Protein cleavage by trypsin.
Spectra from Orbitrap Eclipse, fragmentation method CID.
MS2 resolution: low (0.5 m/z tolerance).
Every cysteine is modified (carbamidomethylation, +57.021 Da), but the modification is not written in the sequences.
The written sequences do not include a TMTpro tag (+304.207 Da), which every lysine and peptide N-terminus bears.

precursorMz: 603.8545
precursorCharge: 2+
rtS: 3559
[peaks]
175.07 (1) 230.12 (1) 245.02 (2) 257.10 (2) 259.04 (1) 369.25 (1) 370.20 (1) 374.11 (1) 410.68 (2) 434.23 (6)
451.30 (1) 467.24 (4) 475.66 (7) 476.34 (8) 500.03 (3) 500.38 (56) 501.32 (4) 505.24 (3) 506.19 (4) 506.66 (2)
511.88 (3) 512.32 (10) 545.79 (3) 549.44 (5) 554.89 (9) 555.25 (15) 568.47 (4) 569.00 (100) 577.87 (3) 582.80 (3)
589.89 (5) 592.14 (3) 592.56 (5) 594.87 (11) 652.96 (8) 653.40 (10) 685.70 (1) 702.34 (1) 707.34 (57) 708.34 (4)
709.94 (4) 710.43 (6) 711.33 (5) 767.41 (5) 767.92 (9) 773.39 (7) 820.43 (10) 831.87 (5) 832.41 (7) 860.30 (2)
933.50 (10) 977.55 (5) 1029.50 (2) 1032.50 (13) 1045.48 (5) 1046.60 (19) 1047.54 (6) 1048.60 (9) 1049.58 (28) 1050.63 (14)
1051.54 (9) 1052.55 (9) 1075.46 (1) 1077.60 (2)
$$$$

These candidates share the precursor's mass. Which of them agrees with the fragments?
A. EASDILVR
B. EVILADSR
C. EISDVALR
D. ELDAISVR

Option: A; peptide: EASDILVR. Matched fragment ions of the b and y series: 11 for A, 4 for B, 5 for C and 6 for D.

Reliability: 0.99
Labelled peaks:
  175.07 y1
  369.25 y3-H2O
  434.23 b1
  500.38 y4
  501.32 y4+i
  505.24 b2
  594.87 parent-H2O^2
  707.34 b4
  708.34 b4+i
  773.39 y7
  820.43 b5
  933.50 b6
  1032.50 b7